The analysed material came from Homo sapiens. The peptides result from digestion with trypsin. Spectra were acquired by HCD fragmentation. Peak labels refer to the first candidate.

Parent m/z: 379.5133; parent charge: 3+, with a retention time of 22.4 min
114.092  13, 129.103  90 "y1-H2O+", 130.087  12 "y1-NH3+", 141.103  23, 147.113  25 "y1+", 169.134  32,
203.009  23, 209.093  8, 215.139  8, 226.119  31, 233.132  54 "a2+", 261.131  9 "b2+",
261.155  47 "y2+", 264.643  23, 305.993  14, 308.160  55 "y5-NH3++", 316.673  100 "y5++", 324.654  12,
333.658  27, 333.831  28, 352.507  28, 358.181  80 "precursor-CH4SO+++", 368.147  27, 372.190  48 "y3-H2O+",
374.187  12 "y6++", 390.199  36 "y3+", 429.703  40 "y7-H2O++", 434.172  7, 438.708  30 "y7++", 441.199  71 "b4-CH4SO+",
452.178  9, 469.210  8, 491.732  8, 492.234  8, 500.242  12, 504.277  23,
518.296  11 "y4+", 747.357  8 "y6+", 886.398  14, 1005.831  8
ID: M(+15.99)IEDNKENK - 99%
Modifications: oxidation on M1; Precursor mass error: +0.1 ppm; Share of listed intensity explained: 65%; Cleavages seen: 7 of 8; Taxon: Homo sapiens; Observed mass: 1135.518 Da